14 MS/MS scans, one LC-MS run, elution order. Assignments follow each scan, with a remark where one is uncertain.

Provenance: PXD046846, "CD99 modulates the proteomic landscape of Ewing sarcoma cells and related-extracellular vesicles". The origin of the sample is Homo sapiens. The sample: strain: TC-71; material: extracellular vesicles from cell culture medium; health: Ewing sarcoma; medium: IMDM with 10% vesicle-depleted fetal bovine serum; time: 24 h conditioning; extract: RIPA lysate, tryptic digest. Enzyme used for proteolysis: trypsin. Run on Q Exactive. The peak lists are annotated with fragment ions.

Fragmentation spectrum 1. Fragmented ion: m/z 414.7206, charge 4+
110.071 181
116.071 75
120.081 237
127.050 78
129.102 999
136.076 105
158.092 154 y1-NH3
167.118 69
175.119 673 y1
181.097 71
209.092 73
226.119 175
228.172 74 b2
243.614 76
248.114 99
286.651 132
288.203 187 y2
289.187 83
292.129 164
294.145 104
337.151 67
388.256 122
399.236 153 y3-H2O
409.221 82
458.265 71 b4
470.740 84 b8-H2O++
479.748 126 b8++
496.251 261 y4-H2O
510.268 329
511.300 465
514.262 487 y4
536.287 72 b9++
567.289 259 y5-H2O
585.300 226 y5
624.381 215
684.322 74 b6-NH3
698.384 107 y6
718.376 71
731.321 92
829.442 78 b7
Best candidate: KVTEENKELAN(-nh3)ELR
ID confidence: moderate, 75%
Runners-up: none found

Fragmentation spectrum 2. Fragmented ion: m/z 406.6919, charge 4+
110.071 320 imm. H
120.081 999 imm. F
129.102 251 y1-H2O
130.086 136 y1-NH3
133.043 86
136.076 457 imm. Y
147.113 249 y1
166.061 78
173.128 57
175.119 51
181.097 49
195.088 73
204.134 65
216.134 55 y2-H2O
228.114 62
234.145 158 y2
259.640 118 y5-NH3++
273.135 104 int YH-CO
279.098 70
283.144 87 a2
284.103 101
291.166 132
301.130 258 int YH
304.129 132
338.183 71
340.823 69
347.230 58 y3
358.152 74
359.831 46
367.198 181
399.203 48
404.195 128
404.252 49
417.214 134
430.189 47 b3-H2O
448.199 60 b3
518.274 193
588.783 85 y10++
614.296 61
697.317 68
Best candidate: FYHPD(cam)KEDGMLSK
ID confidence: very low, 10%
Runners-up: FYHPDKED(cam)GMLSK - very low, 10%; FYHPDK(cam)EDGMLSK - very low, 10%; FYHPDKE(cam)DGMLSK - very low, 5%
Too few site-determining ions to place the modification firmly.

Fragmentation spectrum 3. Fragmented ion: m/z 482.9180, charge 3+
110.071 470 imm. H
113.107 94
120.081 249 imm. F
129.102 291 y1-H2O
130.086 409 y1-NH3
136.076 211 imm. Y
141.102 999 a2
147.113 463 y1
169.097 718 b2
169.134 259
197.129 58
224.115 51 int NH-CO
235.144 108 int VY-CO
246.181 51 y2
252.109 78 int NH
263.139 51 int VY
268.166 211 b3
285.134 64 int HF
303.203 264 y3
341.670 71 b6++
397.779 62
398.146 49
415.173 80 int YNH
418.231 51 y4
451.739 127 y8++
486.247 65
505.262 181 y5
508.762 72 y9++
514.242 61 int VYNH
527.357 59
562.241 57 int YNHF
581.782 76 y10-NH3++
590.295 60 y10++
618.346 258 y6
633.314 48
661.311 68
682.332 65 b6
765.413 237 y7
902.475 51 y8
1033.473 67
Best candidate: (+26)-AAVYNHFISDGVK
ID confidence: high, 90%
Runners-up: none found
Share of listed intensity explained: 88% | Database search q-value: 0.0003 | Source protein: Complement C3 (C3, Q2UVX4)

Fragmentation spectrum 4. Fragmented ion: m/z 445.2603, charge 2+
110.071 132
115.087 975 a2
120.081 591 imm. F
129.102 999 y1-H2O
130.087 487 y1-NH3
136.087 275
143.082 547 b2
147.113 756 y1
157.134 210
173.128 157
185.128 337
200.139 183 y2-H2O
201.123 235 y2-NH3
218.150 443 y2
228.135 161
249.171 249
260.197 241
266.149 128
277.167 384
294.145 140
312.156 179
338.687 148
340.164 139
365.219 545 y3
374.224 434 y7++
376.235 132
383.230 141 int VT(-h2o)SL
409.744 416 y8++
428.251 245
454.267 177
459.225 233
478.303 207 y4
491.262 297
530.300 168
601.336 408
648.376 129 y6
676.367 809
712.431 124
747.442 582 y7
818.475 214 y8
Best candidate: AAVT(-h2o)SLFAK
ID confidence: low, 50%
Runners-up: AAVTS(-h2o)LFAK - very low, 35%
Too few site-determining ions to place the modification firmly.
Source protein: Hemoglobin fetal subunit beta (P02081)

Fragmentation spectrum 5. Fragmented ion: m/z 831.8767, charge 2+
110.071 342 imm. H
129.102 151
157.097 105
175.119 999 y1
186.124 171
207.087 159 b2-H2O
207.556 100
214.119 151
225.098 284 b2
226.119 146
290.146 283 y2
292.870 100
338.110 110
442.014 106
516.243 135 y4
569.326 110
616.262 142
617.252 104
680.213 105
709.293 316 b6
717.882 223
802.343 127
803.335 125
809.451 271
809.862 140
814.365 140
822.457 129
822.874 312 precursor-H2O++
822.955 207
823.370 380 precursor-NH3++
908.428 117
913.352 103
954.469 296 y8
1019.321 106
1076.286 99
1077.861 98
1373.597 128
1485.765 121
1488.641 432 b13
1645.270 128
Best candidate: HSTVFDNLPNPEDR, carrying a sodium ion in place of a proton (+21.982 Da) at an undetermined site
ID confidence: low, 40%
Runners-up: none found

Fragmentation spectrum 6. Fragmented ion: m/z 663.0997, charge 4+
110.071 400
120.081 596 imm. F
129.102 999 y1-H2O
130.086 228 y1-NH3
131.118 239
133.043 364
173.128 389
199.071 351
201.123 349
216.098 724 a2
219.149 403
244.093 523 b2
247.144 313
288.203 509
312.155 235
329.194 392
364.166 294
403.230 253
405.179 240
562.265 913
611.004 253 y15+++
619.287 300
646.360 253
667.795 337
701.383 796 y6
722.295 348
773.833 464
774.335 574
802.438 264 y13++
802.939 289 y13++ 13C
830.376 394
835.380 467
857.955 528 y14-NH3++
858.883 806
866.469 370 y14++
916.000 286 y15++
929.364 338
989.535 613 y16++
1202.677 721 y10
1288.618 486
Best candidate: NEESLVFVQTD(cam)KPIYKPEQTVK
ID confidence: very low, 20%
Runners-up: NEESLVFVQTDK(cam)PIYKPEQTVK - very low, 20%
Too few site-determining ions to place the modification firmly.

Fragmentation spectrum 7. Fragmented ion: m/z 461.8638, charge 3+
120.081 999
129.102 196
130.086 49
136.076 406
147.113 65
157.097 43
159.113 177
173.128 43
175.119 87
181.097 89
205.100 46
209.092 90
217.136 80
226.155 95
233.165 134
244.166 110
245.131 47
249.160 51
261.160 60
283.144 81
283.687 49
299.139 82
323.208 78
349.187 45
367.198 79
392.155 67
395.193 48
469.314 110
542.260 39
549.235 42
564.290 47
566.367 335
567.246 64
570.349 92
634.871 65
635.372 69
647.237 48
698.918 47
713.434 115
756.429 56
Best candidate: no peptide assigned

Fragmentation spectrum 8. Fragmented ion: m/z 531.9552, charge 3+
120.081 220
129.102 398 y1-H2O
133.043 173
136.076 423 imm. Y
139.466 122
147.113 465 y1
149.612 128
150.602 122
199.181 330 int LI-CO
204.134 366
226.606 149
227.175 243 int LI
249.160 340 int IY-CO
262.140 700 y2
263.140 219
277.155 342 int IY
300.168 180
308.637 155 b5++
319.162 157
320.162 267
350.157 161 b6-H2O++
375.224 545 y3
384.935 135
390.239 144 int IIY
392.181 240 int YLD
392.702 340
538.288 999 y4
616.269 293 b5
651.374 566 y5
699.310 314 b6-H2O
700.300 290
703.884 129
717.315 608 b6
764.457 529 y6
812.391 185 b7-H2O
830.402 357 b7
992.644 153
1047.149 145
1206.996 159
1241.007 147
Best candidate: (cam)-DSNKNTLIIYLDK
ID confidence: low, 50%
Runners-up: D(cam)SNKNTLIIYLDK - very low, 10%; DSNK(cam)NTLIIYLDK - very low, 10%
Too few site-determining ions to place the modification firmly.

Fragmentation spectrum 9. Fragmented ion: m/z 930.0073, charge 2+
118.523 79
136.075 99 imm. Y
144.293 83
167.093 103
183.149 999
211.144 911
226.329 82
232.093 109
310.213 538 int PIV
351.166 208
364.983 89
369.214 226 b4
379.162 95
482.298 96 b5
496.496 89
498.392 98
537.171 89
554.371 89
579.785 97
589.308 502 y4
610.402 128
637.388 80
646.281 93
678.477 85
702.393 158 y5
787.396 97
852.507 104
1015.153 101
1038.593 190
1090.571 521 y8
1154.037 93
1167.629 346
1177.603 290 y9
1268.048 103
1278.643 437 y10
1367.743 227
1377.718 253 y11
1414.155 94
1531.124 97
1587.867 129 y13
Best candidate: TGIPIVTSPYQIH(cam)FTK
ID confidence: moderate, 70%
Runners-up: none found

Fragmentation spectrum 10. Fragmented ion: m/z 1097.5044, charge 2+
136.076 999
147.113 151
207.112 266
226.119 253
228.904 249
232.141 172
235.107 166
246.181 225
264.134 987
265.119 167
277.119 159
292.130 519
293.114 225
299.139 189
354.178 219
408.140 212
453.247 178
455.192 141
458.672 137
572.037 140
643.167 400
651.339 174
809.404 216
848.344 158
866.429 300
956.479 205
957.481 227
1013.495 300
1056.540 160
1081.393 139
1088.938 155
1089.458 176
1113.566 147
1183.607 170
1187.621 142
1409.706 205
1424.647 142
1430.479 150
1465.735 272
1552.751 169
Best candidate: no reliable match

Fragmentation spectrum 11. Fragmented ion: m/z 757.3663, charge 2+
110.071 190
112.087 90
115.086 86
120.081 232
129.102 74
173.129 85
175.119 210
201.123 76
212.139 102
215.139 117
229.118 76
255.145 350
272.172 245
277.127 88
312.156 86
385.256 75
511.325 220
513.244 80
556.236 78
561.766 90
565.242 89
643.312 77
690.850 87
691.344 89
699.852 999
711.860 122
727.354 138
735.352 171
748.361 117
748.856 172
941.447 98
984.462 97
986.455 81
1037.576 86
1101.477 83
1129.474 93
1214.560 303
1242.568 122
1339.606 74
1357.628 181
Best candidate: no confident match

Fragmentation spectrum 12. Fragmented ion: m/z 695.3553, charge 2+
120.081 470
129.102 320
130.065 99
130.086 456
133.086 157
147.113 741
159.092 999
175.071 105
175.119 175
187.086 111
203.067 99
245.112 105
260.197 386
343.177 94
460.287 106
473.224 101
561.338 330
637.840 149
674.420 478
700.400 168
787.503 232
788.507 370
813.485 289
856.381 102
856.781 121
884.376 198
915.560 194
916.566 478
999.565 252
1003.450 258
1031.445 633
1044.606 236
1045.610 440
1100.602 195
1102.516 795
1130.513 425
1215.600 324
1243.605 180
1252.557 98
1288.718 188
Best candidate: unidentified

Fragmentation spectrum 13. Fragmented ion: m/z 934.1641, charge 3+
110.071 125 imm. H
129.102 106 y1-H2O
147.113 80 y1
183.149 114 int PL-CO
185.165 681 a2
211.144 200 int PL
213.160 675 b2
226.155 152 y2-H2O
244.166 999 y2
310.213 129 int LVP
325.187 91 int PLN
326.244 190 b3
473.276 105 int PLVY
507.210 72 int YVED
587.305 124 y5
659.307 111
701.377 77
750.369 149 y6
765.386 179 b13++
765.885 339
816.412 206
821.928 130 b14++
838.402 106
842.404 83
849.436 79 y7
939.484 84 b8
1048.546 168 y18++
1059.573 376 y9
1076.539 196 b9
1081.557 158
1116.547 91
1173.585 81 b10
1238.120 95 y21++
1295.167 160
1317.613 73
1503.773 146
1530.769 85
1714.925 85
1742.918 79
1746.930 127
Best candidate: IVLLDESFHPLNELVPLVYVEDPK and a sodium ion in place of a proton (+21.982 Da), position not fixed by the fragments
ID confidence: high, 90%
Runners-up: none found
Source protein: Alpha-2-macroglobulin (A2M, Q7SIH1)

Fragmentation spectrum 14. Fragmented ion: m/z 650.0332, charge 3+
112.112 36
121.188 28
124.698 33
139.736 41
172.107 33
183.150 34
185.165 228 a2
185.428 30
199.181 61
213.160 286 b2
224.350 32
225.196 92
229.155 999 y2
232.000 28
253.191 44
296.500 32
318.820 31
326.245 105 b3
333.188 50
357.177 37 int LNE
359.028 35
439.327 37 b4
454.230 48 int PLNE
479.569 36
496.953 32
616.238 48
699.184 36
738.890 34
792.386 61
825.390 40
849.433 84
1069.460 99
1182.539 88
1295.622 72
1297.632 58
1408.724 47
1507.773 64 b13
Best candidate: IVLLDESFHPLNELVPL
ID confidence: high, 85%
Runners-up: none found
Formula: C92H146N20O26 | Share of listed intensity explained: 57% | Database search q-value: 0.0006 | Source protein: Alpha-2-macroglobulin (A2M, Q7SIH1) | Termini: one end was not made by the enzyme